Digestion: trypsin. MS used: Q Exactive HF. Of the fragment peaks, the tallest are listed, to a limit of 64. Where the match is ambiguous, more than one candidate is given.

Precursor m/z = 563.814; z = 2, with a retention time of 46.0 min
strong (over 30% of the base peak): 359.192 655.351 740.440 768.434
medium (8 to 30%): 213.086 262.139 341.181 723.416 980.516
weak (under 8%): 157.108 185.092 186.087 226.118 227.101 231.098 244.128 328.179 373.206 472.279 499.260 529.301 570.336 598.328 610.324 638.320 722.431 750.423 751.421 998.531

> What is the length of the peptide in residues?
11 residues.

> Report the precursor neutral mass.
1125.613 Da = 2 × (m/z − 1.00728).

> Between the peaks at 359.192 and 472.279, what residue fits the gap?
Difference 113.087, in line with leucine or isoleucine (L/I) (residue mass 113.084).

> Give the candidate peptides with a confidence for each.
RPSSAVGIPDK
Certainty: 99%

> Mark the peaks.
[(262.139, "y2"), (359.192, "y3"), (472.279, "y4"), (529.301, "y5"), (499.260, "b5"), (598.328, "b6"), (655.351, "b7"), (328.179, "b7++"), (768.434, "b8"), (980.516, "b10"), (244.128, "y2-H2O"), (341.181, "y3-H2O"), (638.320, "b7-NH3"), (750.423, "b8-H2O"), (570.336, "a6"), (740.440, "a8"), (185.092, "internal PS"), (213.086, "internal PD")]

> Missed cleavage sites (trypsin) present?
Missed sites: 0.